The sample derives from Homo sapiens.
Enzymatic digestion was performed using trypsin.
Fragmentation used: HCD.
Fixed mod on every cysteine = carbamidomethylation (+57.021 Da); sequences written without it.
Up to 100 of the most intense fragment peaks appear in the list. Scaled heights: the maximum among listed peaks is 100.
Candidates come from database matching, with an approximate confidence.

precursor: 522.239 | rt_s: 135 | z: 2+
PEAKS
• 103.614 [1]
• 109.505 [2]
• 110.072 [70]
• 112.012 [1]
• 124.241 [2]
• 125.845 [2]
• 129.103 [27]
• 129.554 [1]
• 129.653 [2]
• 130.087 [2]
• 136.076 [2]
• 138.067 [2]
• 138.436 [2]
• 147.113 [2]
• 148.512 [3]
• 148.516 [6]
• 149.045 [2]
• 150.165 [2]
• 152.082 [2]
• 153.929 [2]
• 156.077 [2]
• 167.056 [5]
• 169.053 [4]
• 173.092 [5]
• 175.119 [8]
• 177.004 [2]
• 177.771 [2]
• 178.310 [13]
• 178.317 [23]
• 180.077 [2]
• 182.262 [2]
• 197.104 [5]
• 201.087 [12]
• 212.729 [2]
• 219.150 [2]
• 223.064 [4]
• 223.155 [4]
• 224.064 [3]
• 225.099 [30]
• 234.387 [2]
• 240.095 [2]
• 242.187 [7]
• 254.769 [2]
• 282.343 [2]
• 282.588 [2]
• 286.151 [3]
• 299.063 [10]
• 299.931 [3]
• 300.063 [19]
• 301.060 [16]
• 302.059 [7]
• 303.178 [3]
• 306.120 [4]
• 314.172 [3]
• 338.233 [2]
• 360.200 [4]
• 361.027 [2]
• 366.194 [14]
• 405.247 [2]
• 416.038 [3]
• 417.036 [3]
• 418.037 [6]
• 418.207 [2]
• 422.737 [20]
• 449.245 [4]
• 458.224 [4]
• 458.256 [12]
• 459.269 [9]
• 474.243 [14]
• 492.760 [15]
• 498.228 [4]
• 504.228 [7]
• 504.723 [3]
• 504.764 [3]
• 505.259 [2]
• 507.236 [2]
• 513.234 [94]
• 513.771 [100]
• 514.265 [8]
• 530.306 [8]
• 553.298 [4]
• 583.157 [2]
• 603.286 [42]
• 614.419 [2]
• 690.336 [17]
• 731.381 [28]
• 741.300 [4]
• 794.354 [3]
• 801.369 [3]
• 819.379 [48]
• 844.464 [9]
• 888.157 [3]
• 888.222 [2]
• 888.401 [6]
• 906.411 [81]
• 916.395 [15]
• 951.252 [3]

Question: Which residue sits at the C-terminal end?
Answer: Arginine, i.e. R.

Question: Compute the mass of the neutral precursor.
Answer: Neutral mass = 2 × (m/z − 1.00728) = 1042.463 Da.

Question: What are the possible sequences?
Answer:
1) HSECAGVGAR [99%]

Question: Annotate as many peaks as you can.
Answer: y1 at 175.12; y3 at 303.18; y5 at 459.27; y6 at 530.31; y7 at 690.34; y8 at 819.38; y9 at 906.41; b2 at 225.10; b7 at 741.30; y3-NH3 at 286.15; y8-H2O at 801.37; y9-H2O at 888.40; a2 at 197.10; parent-H2O++ at 513.23; imm(H) at 110.07